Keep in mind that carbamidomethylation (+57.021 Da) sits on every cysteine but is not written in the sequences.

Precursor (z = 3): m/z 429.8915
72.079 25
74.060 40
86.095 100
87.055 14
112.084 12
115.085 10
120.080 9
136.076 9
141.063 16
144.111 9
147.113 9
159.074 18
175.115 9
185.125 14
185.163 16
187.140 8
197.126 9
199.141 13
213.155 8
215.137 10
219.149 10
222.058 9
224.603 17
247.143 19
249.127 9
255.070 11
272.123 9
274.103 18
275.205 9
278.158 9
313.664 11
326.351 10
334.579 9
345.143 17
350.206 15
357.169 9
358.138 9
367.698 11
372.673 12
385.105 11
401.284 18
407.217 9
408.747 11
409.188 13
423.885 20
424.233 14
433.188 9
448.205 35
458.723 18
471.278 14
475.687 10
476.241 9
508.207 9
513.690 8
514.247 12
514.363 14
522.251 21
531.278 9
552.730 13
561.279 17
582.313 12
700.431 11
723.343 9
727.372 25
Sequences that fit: {"LAHLYEIGEDK": "80%", "something unlisted": "20%"}
What each peak is:
* 74.06 = y1++
* 86.10 = immonium L/I
* 136.08 = immonium Y
* 147.11 = y1
* 185.13 = b2
* 224.60 = y4++
* 423.89 = parent-H2O+++
* 448.21 = y4
* 561.28 = y5
* 727.37 = b6

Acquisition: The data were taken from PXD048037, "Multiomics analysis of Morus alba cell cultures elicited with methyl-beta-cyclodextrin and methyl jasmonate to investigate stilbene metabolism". Sample: Morus alba. Sample details: material: suspension culture cells; extract: total protein, phenol extraction, tryptic digest. Proteins were digested with trypsin. These are CID spectra acquired on 6550 iFunnel Q-TOF LC/MS.